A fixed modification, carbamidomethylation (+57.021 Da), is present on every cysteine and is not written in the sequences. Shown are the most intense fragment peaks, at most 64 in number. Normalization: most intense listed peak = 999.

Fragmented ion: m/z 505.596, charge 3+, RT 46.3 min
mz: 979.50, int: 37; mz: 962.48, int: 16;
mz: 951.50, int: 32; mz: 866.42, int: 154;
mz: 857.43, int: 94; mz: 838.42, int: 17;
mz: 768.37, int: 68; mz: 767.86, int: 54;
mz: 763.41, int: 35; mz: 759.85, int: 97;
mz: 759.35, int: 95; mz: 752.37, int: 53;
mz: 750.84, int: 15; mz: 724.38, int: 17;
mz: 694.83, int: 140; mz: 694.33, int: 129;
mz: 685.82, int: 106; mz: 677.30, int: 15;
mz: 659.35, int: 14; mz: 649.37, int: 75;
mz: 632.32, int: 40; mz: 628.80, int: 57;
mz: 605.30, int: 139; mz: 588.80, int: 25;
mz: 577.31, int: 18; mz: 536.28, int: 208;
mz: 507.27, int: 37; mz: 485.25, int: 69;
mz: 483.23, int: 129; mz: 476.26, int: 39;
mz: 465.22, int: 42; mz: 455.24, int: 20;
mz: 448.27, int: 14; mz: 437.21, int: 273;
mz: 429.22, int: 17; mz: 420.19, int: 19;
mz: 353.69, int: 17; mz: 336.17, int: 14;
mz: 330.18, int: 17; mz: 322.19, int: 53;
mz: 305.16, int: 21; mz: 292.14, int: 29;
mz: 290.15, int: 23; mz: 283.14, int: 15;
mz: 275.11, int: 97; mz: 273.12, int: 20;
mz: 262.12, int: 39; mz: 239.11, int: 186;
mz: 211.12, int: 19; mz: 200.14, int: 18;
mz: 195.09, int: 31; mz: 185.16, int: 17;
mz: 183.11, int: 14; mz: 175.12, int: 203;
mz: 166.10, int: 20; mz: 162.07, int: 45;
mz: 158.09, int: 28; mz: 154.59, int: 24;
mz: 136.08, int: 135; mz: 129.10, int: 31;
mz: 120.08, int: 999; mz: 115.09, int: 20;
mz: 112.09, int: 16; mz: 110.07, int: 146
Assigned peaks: 112.09 -> immonium R-NH3, 120.08 -> immonium F, 136.08 -> immonium Y, 158.09 -> y1-NH3, 175.12 -> y1, 262.12 -> internal FN, 273.12 -> y2-NH3, 290.15 -> y2, 420.19 -> y3-NH3, 437.21 -> y3, 448.27 -> a4, 476.26 -> b4, 536.28 -> y4, 577.31 -> a5, 605.30 -> b5, 649.37 -> y5, 724.38 -> a6, 752.37 -> b6, 763.41 -> y6, 838.42 -> a7, 866.42 -> b7, 951.50 -> a8, 962.48 -> b8-NH3, 979.50 -> b8
Peptide candidates:
1. GRYVEFNLVFDR | 99%
PTMs: none
Theoretical neutral mass: 1513.7678 Da
Explained intensity: 55%
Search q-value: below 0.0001
Species: Cupriavidus necator

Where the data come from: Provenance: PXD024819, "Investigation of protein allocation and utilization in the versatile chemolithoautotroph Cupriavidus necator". Source organism: Cupriavidus necator H16. Experimental condition: strain: H16 (DSM 428); genome: GCA_000009285.2; material: whole cells; setting: chemostat steady state; medium: minimal medium, ammonium limitation (fructose carbon source); dilution rate: 0.20 per hour. The protein sample was treated with trypsin for digestion. Run on Q Exactive HF, fragmented with HCD.